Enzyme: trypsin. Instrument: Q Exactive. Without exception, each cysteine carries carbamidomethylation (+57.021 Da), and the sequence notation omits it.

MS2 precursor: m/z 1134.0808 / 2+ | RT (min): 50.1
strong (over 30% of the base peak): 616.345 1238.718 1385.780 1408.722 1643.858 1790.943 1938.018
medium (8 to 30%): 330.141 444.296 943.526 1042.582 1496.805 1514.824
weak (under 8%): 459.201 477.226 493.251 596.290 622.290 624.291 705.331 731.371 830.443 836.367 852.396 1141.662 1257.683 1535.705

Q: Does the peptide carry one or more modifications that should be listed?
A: Reportable modification: yes; formylation on T7.

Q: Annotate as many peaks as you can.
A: y4 (444.296), y6 +GD (616.345), y7 +D (731.371), y8 +V (830.443), y9 +L (943.526), y10 +V (1042.582), y11 +V (1141.662), y12 +P (1238.718), y13 +F (1385.780), y14 +T[+27.9949] (1514.824), y15 +E (1643.858), y16 +F (1790.943), y17 +F (1938.018), b4 (477.226), b5 +F (624.291), y14-H2O (1496.805), b4-H2O (459.201), a5 (596.290), int(PTFF) (493.251), int(PTFFE) (622.290)

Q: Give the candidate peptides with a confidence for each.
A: MPTFFET[+27.9949]FPVVLVDGDGIVR
Est. probability: 0.90
Competing matches: none

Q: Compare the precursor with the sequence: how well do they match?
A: Taking 1134.0745 as the calculated m/z, the error equals +5.6 ppm.

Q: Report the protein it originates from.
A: Photosystem II CP47 reaction center protein (psbB, P56777), residues 359 to 378.